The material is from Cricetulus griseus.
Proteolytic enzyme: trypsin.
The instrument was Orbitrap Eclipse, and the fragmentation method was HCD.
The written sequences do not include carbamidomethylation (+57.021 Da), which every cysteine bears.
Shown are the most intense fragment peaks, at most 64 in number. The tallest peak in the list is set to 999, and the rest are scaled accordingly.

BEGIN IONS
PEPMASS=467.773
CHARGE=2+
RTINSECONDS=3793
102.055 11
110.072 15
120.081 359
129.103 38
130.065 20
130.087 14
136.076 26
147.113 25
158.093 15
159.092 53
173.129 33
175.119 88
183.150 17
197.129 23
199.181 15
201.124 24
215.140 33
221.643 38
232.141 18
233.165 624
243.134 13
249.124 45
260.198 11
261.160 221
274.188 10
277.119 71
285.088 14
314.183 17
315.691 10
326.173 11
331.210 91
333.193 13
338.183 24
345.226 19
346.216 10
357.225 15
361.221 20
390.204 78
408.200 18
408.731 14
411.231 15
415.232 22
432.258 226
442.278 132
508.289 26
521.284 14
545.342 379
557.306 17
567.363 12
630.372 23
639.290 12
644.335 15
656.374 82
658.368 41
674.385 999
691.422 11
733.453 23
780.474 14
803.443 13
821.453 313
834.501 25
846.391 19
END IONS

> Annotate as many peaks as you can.
mz,ion
175.12,y1+ +R
274.19,y2+ +V
331.21,y3+ +G
432.26,y4+ +T
545.34,y5+ +L
674.39,y6+ +E
821.45,y7+ +F
411.23,y7++
261.16,b2+ +LF
390.20,b3+ +E
158.09,y1-NH3+
314.18,y3-NH3+
415.23,y4-NH3+
656.37,y6-H2O+
803.44,y7-H2O+
233.17,a2+
197.13,internal-LT-H2O
215.14,internal-LT
243.13,internal-EL
249.12,internal-FE-CO
277.12,internal-FE
102.06,imm. E
120.08,imm. F

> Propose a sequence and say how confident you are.
1. LFELTGVR | very high

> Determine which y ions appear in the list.
y1, y2, y3, y4, y5, y6 and y7.